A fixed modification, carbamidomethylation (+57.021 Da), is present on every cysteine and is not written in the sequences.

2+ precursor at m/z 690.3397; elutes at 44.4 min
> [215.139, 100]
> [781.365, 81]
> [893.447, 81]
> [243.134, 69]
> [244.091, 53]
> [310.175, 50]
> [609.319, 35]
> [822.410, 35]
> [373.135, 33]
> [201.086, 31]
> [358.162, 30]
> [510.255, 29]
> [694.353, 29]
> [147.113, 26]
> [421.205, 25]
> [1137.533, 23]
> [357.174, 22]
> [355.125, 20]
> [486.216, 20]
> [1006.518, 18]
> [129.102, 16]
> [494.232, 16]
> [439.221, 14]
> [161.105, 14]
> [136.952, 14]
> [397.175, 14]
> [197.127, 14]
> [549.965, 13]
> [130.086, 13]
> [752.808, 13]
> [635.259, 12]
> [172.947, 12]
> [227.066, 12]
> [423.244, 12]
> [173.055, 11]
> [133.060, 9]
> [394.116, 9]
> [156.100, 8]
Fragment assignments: y1-H2O 129.102 | y1-NH3 130.086 | y1 147.113 | int(GD) 173.055 | int(AE) 201.086 | a2 215.139 | b2 243.134 | int(DQ) 244.091 | y2 310.175 | int(EDQ-H2O) 355.125 | int(DQL) 357.174 | b3 358.162 | int(EDQ) 373.135 | y3-H2O 421.205 | y3 439.221 | b4 486.216 | y4 510.255 | y5 609.319 | y7 781.365 | y10 1137.533
Match: IEDQLGDVAEYK
Assignment confidence: 99%
Modified residues: none; Chemical formula: C60H94N14O23; Monoisotopic mass: 1378.6616 Da; Bonds covered: 9 of 11; Protein: Enolase (eno, P0DM31); Species: Enterococcus faecalis; Observed mass: 1378.665 Da

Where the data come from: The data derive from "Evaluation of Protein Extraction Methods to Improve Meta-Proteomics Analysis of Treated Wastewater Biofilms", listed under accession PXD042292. The study compares protein extraction methods for metaproteomics of reclaimed water biofilms. Six methods (B-PER, RIPA, PreOmics, SDS, AllPrep, Urea) were tested on a mixed culture of four bacteria, and the best four were then applied to non-chlorinated and chlorinated treated wastewater effluent biofilms. The digestion used trypsin. Acquired on Q Exactive HF.